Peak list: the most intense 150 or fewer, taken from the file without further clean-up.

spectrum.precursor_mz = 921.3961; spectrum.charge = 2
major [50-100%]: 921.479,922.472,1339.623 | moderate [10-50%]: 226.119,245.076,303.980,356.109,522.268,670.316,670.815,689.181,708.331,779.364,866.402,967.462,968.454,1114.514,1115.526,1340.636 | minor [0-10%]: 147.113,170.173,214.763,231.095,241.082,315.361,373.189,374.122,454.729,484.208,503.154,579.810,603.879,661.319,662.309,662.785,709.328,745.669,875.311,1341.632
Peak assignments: y1 (147.11), y4 (522.27), y6 (708.33), y7 (779.36), y8 (866.40), y9 (967.46), y10 (1114.51), y12 (1339.62), y12 2+ (670.32), b3 (374.12), b4 (503.15), y12-H2O 2+ (661.32), b2-H2O (241.08), b3-H2O (356.11), a2 (231.10), int(PQ) (226.12), int(ED) (245.08), int(PQF) (373.19), y12 2+ M+1 (670.82), y6 M+1 (709.33), y10 M+1 (1115.53), y12 M+1 (1340.64), y12 M+2 (1341.63)
Interpretation: EEDEPQFTSAGENFNK
Confidence: 99%
Could also be: none close
Elemental formula: C78H112N20O32; Theoretical neutral mass: 1840.7752 Da; Precursor mass error: +1.4 ppm; Matched intensity: 58%; Bond coverage: 9 of 15; Taxon: Bos taurus; Neutral mass: 1840.778 Da

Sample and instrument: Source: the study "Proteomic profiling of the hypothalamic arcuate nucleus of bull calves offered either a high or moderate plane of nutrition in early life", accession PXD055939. organism=Bos taurus. Experimental condition: material: hypothalamic arcuate nucleus. Digested with trypsin. MS2 spectra: HCD, acquired on Q Exactive HF.